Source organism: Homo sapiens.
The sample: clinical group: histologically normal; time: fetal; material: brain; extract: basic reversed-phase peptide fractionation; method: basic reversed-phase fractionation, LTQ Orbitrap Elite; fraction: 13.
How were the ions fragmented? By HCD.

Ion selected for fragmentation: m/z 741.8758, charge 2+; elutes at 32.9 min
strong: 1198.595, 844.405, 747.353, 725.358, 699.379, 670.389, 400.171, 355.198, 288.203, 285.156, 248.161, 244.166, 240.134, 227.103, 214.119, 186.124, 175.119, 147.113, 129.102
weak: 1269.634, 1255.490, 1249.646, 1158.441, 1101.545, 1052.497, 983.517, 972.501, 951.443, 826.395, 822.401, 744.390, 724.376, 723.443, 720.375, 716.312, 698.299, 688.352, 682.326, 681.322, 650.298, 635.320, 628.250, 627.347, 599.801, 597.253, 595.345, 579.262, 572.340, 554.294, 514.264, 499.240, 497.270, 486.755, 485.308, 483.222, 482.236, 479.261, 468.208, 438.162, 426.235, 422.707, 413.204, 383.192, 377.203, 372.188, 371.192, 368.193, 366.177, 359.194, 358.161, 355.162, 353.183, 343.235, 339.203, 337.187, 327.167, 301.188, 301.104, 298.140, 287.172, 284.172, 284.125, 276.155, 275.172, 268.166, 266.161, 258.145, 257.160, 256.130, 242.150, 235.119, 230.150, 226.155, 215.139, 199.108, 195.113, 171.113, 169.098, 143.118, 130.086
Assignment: [+43.0058]-AVAPEKPPASDETK, probability 0.99
Modified residues: carbamylation on the N-terminus; Calculated mass: 1481.7362 Da; Mass error: +0.6 ppm; Bonds covered: 11 of 13; Precursor neutral mass: 1481.737 Da
Assigned peaks: 129.102: y1-H2O | 130.086: y1-NH3 | 147.113: y1 | 186.124: a2 | 214.119: b2 | 230.150: y2-H2O | 248.161: y2 | 256.130: internal PAS | 257.160: a3 | 268.166: internal VAP | 285.156: b3 | 298.140: internal APE | 337.187: internal PEK-H2O | 353.183: internal PPAS | 355.198: internal PEK | 359.194: y3-H2O | 377.203: y3 | 422.707: y8++ | 426.235: internal APEK | 468.208: internal PPASD | 486.755: y9++ | 579.262: y5 | 597.253: internal PPASDE | 599.801: y11++ | 635.320: y12++ | 650.298: y6 | 747.353: y7 | 826.395: y8-H2O | 844.405: y8 | 972.501: y9 | 1101.545: y10 | 1198.595: y11 | 1269.634: y12